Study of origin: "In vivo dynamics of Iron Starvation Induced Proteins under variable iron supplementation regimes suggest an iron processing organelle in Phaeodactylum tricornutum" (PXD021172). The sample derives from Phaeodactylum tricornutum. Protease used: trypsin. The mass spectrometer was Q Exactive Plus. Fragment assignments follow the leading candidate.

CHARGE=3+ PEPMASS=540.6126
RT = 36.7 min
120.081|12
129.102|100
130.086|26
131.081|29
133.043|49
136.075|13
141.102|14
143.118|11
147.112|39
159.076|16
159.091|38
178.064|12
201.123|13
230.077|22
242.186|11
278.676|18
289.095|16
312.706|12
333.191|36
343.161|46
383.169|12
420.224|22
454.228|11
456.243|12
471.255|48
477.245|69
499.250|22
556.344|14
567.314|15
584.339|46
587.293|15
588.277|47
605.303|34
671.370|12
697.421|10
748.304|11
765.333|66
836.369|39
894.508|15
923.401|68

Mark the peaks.
147.112 y1, 333.191 y2, 420.224 y3, 477.245 y4, 605.303 y5, 765.333 y6, 383.169 y6^2, 836.369 y7, 923.401 y8, 242.186 b2, 471.255 b4, 584.339 b5, 697.421 b6, 129.102 y1-18, 130.086 y1-17, 587.293 y5-18, 588.277 y5-17, 748.304 y6-17, 454.228 b4-17, 567.314 b5-17, 556.344 a5, 131.081 SA-28 internal, 159.076 SA internal, 201.123 LS internal, 230.077 ND internal, 289.095 C[Carbamidomethyl]Q internal, 343.161 NDL internal, 456.243 NDLL internal, 133.043 immonium C(cam), 159.091 immonium W

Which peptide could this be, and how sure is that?
IKNDLLSAC[Carbamidomethyl]QGSWK (confidence 0.99)

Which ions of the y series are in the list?
y1, y2, y3, y4, y5, y6, y7 and y8.

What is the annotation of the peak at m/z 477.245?
m/z 477.245 = y4; the last 4 residues (GSWK), charge 1+.